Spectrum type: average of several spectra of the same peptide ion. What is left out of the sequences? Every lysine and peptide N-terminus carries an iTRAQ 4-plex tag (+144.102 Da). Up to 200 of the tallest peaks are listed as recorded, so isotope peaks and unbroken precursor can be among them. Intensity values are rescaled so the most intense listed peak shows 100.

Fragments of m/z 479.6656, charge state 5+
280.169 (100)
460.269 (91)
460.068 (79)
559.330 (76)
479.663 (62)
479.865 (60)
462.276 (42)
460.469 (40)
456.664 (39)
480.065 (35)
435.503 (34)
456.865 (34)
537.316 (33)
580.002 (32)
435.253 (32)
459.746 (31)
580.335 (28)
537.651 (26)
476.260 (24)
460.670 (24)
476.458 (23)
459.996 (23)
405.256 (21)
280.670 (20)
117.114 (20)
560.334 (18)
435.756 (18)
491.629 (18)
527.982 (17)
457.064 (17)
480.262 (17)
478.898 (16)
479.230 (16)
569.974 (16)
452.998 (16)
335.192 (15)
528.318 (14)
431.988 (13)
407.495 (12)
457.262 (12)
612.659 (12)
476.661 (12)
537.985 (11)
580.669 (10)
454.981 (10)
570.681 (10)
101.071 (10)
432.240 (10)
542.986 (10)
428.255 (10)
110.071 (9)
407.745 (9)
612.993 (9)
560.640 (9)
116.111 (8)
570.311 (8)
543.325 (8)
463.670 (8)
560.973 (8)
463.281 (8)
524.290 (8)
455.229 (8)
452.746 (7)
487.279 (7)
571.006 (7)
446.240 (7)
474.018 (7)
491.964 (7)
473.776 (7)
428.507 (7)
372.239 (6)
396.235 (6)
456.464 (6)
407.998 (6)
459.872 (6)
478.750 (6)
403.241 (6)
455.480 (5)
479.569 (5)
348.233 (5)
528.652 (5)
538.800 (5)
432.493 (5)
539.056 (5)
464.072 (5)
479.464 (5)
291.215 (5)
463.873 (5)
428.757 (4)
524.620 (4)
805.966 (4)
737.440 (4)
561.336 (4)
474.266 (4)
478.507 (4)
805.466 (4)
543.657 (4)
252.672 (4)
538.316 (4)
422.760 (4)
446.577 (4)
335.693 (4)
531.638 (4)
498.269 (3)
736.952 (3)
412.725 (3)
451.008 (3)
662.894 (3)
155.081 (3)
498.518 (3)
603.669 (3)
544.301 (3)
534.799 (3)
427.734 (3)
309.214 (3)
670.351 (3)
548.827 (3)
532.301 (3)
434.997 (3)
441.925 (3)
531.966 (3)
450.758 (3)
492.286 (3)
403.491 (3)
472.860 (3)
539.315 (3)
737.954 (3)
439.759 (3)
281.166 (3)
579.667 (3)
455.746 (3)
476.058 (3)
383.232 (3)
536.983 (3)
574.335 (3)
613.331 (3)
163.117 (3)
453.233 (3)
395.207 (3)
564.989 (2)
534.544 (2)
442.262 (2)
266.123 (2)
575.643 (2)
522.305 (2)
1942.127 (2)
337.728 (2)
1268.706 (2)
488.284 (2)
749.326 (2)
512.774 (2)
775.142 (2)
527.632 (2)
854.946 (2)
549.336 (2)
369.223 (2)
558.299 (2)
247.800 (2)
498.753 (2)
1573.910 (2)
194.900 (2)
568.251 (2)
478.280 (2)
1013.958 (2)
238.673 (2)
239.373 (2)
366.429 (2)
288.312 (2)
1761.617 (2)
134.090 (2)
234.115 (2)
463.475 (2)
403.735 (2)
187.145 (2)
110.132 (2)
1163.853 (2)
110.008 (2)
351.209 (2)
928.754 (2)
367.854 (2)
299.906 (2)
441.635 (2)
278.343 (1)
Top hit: SKIGS(+79.97)TENLKHQPGGGK
Estimated probability: 0.80
Could also be: SKIGST(+79.97)ENLKHQPGGGK, probability 0.15
Organism: Mus musculus
What each peak is (first sequence):
280.169: y5²⁺
460.269: precursor-H3PO4⁵⁺ M+1
460.068: precursor-H3PO4⁵⁺
559.330: y5
479.663: precursor⁵⁺
479.865: precursor⁵⁺ M+1
462.276: y4
460.469: precursor-H3PO4⁵⁺ M+2
480.065: precursor⁵⁺ M+2
476.260: precursor-NH3⁵⁺
460.670: precursor-H3PO4⁵⁺ M+3
476.458: precursor-NH3⁵⁺ M+1
405.256: y3
280.670: y5²⁺ M+1
117.114: reporter
560.334: y5 M+1
480.262: precursor⁵⁺ M+3
569.974: b11³⁺
612.659: b12³⁺
476.661: precursor-NH3⁵⁺ M+2
101.071: imm Q
110.071: imm H
612.993: b12³⁺ M+1
116.111: reporter
570.311: b11³⁺ M+1
463.281: y4 M+1
524.290: b10³⁺
487.279: b7-H3PO4²⁺
372.239: b5-H3PO4²⁺
348.233: y2
291.215: y1
524.620: b10³⁺ M+1
805.966: b11-H3PO4²⁺ M+1
561.336: y5 M+2
805.466: b11-H3PO4²⁺
252.672: b2²⁺
538.316: KHQ internal
422.760: b6-H3PO4²⁺
736.952: b10-H3PO4²⁺
412.725: y7²⁺
544.301: b8-H3PO4²⁺
309.214: b3²⁺
548.827: y8²⁺
441.925: y10³⁺
539.315: KHQ internal M+1
476.058: precursor-H2O⁵⁺
613.331: b12³⁺ M+2
442.262: y10³⁺ M+1
337.728: b4²⁺
549.336: y8²⁺ M+1

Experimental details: The material is from Mus musculus. Note that fragmentation was by HCD.